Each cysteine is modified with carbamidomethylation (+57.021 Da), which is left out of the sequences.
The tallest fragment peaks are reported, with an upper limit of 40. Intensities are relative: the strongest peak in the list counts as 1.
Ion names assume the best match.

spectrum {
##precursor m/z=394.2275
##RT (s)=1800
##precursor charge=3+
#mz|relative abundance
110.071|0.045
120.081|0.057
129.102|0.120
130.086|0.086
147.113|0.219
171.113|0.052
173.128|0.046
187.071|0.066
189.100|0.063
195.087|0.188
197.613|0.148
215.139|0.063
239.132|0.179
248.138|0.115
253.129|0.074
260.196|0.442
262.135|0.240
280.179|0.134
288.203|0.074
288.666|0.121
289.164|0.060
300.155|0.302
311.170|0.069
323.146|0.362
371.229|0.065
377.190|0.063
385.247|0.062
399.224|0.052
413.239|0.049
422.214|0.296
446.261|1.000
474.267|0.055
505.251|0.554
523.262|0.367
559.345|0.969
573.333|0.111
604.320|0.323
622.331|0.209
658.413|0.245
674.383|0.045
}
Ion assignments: y1 = 147.113, y2 = 260.196, y4 = 446.261, y5 = 559.345, y5²⁺ = 280.179, y6 = 658.413, b2 = 195.087, b3 = 323.146, b4 = 422.214, b5 = 523.262, b5²⁺ = 262.135, b6 = 622.331, y1-H2O = 129.102, y1-NH3 = 130.086, y3-H2O = 371.229, b5-H2O = 505.251, b5-H2O²⁺ = 253.129, b6-H2O = 604.320, int(LG) = 171.113, int(GE) = 187.071, int(LGE) = 300.155, int(VLGE) = 399.224, int(LGEI) = 413.239, imm(H) = 110.071
Putative peptide: GHQVTVLGEIK, 99%
Molecular formula: C52H89N15O16
Matched intensity: 83%
Looks chimeric with: LTVADIR, 2+, precursor 394.24. Ions: b2 = 215.139, y2 = 288.203, b4 = 385.247, y4 = 474.267, y5 = 573.333, y6 = 674.383

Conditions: The sample: run type: standard. Dissociation method: HCD. Material: synthetic peptides.